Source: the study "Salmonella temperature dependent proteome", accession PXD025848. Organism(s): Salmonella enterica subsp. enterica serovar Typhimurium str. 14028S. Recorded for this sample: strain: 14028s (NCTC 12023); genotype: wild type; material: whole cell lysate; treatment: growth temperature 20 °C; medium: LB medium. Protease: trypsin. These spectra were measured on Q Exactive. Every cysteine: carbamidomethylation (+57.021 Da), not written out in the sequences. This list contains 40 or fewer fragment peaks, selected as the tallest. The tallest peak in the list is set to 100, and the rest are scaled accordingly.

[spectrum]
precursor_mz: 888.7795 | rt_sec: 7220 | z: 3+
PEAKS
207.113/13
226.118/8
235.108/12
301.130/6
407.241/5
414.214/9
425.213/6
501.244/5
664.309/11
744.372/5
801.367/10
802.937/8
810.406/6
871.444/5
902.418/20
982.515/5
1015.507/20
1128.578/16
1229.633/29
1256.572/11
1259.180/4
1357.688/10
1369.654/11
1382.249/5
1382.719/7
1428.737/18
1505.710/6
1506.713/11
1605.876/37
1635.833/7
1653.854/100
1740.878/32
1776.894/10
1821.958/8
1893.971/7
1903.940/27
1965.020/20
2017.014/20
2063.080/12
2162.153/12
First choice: AYLNWLYSPQAQTIITHYYYR (secure, 99%)
Mods: none; Elemental formula: C128H178N30O33; Calculated mass: 2663.3173 Da; Mass error: -0.2 ppm; Explained intensity: 67%; Bonds covered: 14 of 20; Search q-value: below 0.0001; Precursor neutral mass: 2663.317 Da; Order not fixed by the main ion series: A1-Y2, L3-W5, P9-Q10, Y19-R21
Ions assigned: 207.11: a2, 226.12: int PQ, 235.11: b2, 301.13: int NW, 414.21: int LNW, 425.21: int PQAQ, 501.24: y3, 664.31: y4, 744.37: b6-NH3, 801.37: y5, 902.42: y6, 1015.51: y7, 1128.58: y8, 1229.63: y9, 1357.69: y10, 1428.74: y11, 1635.83: y13-H2O, 1653.85: y13, 1740.88: y14, 1903.94: y15, 2017.01: y16